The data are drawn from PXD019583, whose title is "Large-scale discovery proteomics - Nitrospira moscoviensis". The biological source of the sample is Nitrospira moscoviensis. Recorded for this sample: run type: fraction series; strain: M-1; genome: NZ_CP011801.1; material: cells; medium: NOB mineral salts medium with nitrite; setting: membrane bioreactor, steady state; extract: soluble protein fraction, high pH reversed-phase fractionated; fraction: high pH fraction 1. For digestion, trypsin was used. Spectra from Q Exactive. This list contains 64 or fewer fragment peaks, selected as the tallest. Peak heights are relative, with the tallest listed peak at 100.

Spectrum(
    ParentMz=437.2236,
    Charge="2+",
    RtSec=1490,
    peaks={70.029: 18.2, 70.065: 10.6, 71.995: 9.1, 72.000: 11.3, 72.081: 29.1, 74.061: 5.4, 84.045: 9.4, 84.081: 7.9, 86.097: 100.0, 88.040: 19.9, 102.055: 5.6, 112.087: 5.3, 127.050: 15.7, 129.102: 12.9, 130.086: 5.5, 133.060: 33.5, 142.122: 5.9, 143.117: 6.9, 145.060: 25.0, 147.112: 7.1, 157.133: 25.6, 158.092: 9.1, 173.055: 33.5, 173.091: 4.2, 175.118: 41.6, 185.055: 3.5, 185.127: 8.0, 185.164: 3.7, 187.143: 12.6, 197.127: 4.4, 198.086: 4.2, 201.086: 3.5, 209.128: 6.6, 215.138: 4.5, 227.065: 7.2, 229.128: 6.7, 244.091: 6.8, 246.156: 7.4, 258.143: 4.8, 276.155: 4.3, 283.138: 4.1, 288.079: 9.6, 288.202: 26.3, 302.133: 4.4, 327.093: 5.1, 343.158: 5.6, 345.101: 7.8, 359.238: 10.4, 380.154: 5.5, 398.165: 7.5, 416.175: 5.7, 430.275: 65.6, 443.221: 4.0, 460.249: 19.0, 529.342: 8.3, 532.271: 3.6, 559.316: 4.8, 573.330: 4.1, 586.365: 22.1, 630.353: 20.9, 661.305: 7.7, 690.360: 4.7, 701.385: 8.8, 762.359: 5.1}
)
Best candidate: N[Deamidated]GDGVALAR [very strong, 98%]
PTMs: deamidation on N1
Precursor mass error: -2.9 ppm
Intensity explained: 56%
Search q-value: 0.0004
Neutral mass: 872.433 Da
Stretches of unproven order: N1-G2
Assignments:
| m/z | ion |
|---|---|
| 175.118 | y1 |
| 246.156 | y2 |
| 359.238 | y3 |
| 430.275 | y4 |
| 529.342 | y5 |
| 586.365 | y6 |
| 701.385 | y7 |
| 173.055 | b2 |
| 288.079 | b3 |
| 345.101 | b4 |
| 158.092 | y1-NH3 |
| 229.128 | y2-NH3 |
| 327.093 | b4-H2O |
| 88.040 | a1 |
| 145.060 | a2 |
| 157.133 | int. AL-CO |
| 185.127 | int. AL |
| 343.158 | int. DGVA |
| 72.081 | Imm-V |
| 86.097 | Imm-L/I |
| 112.087 | Imm-R-NH3 |